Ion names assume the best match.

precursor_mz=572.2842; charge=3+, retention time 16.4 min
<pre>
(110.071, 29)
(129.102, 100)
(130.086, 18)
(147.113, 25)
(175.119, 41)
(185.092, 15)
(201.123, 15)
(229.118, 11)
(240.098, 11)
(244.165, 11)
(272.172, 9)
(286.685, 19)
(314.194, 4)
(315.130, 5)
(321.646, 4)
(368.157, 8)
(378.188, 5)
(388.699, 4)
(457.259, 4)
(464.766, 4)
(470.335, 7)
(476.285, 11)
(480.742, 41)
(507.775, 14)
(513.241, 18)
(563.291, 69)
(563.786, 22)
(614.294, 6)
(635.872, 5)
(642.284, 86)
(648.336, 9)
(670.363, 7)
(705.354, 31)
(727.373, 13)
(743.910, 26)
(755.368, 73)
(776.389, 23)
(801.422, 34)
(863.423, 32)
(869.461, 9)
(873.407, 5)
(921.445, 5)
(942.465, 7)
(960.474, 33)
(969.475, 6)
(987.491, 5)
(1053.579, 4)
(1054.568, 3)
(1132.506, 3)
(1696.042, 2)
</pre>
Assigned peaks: [(147.113, "y1"), (476.285, "y5"), (648.336, "y7"), (705.354, "y8"), (776.389, "y9"), (388.699, "y9 2+"), (863.423, "y10"), (960.474, "y11"), (480.742, "y11 2+"), (513.241, "b5"), (642.284, "b6"), (321.646, "b6 2+"), (755.368, "b7"), (378.188, "b7 2+"), (129.102, "y1-H2O"), (130.086, "y1-NH3"), (942.465, "y11-H2O"), (921.445, "b9-H2O"), (614.294, "a6"), (727.373, "a7"), (185.092, "SP internal")]
Peptide call: GRSPDELPSAGGDGGKSK (99%)
Modifications: none
Formula: C69H115N23O28
Bonds covered: 9 of 17
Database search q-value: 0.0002
Protein's organism: Homo sapiens
Residues the ladder does not order: G1-D5, G12-D13, G14-S17

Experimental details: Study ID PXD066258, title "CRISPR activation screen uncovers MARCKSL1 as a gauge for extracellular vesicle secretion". The specimen is from Homo sapiens. Protein digestion was performed with trypsin. These are HCD spectra.